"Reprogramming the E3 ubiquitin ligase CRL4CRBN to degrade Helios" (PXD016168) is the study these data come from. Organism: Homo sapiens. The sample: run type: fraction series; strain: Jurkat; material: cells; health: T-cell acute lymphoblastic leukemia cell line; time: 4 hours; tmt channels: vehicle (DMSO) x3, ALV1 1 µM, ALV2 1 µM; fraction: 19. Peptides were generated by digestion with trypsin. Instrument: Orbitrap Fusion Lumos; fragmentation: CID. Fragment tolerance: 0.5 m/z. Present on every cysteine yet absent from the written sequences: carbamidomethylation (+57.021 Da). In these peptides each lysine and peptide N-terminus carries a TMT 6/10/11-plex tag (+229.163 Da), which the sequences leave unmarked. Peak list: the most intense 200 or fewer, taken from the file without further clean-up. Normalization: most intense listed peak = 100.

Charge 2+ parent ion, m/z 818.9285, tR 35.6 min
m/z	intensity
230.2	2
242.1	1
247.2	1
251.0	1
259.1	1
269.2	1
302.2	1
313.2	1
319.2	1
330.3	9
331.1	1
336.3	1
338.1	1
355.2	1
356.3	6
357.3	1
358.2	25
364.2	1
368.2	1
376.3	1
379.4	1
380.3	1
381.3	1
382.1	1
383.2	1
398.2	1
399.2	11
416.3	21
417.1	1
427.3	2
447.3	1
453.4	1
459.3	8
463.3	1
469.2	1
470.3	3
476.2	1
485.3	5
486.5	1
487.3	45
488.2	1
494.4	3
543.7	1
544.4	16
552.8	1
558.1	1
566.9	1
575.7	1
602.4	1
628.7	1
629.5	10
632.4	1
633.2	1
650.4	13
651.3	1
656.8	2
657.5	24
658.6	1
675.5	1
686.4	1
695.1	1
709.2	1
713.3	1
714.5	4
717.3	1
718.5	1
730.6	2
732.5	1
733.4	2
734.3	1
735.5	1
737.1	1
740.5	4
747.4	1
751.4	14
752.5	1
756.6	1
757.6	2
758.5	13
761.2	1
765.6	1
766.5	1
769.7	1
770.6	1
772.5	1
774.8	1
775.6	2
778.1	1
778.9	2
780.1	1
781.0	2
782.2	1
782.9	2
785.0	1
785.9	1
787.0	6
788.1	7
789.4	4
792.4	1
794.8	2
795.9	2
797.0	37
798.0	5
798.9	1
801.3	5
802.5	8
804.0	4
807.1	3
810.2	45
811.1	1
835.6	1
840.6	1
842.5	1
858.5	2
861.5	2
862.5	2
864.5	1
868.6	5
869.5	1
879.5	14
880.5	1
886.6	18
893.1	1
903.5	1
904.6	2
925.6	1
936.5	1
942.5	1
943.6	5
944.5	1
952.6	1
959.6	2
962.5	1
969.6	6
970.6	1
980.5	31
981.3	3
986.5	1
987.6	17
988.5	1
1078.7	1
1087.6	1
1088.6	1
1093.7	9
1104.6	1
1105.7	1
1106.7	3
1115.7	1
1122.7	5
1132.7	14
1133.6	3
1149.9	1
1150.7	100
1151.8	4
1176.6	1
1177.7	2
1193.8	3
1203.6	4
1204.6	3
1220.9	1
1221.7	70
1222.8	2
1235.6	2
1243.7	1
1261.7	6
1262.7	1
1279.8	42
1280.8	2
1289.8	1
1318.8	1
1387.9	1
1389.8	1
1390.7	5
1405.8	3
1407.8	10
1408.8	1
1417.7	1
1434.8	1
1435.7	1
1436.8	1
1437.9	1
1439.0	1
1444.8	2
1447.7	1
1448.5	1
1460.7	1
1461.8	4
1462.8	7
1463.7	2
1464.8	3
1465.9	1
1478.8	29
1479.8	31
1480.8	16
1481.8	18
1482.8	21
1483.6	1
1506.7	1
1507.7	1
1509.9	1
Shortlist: {"QEGLTQTYAPSGR": 0.99}
Mods: only the fixed ones
Formula: C67[13C]4H114N19[15N]O24
Precursor error: +0.3 ppm
Bond coverage: 9 of 12
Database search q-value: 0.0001
From protein: Endoribonuclease ZC3H12A (ZC3H12A, Q5D1E8)
Residues: 391-403
Species: Homo sapiens
Order taken from the database: E2-G3, Y8-A9, P10-S11
Fragment annotation:
a1: 330.3
b1: 358.2
y4-NH3: 399.2
y4: 416.3
y4 M+1: 417.1
a2: 459.3
y5 or b2: 487.3
b3: 544.4
a4: 629.5
y6: 650.4
y6 M+1: 651.3
b4: 657.5
b4 M+1: 658.6
a5: 730.6
b5-H2O: 740.5
y7: 751.4
y7 M+1: 752.5
b5: 758.5
prec-H2O++: 810.2
y8-NH3: 862.5
b6-H2O: 868.6
y8: 879.5
y8 M+1: 880.5
b6: 886.6
b7-H2O: 969.6
y9: 980.5
b7: 987.6
b7 M+1: 988.5
y10: 1093.7
a8: 1122.7
b8-H2O: 1132.7
y11 or b8: 1150.7
a9: 1193.8
b9-H2O: 1203.6
b9: 1221.7
b9 M+1: 1222.8
y12-H2O: 1261.7
y12: 1279.8
y12 M+1: 1280.8
b11: 1405.8
b12-H2O: 1444.8
b12: 1462.8
b12 M+1: 1463.7